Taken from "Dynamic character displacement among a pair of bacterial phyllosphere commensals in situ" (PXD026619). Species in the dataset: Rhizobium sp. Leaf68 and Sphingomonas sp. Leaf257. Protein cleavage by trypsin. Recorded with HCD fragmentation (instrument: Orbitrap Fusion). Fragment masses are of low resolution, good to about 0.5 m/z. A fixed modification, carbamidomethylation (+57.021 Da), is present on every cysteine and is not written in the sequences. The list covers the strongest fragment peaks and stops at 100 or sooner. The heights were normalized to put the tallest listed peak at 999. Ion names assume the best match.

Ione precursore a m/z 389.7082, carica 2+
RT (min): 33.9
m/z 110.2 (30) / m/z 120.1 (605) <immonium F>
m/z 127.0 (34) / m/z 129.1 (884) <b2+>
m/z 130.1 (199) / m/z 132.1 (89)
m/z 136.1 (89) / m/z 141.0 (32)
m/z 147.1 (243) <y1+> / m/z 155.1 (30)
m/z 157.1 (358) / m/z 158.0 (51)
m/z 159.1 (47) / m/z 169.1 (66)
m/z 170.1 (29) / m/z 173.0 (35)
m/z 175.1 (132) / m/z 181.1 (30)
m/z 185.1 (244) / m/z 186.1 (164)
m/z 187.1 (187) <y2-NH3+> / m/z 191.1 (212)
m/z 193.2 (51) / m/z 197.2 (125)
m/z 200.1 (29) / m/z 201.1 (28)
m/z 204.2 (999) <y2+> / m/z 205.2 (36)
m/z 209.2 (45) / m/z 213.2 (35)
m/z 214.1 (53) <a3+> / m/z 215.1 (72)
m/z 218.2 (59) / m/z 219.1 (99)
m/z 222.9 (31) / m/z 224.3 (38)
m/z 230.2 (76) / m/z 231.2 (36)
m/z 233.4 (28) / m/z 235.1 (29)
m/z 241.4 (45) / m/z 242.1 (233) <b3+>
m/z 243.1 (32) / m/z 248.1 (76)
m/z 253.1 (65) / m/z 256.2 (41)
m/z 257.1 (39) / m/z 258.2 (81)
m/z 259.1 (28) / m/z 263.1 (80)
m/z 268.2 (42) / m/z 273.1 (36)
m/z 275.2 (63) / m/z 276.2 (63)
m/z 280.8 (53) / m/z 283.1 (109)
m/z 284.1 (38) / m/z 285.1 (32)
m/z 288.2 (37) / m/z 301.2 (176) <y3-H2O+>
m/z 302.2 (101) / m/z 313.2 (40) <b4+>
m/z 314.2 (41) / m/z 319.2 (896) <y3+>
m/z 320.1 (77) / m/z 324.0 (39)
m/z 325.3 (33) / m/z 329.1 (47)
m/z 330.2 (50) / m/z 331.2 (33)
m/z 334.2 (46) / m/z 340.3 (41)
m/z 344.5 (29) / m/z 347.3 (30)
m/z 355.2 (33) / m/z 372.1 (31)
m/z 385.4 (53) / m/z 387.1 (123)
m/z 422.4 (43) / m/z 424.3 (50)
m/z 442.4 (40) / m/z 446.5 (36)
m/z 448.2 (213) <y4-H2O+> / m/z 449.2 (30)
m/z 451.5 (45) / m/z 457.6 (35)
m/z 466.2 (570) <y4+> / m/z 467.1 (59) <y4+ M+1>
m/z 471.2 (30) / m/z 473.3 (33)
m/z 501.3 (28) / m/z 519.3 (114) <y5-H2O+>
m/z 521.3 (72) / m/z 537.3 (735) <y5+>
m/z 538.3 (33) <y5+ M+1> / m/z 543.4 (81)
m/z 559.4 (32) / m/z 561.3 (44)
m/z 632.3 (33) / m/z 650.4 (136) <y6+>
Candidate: GALAFN[Deamidated]GK
Assignment confidence: 99%
Modifications: deamidation on N6 | Elemental formula: C35H55N9O11 | Cleavages seen: 6 of 7 | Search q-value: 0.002 | Source protein: Tetratricopeptide repeat family protein (N4G62_09390, A0ABU5LQM0) | Order taken from the database: G1-A2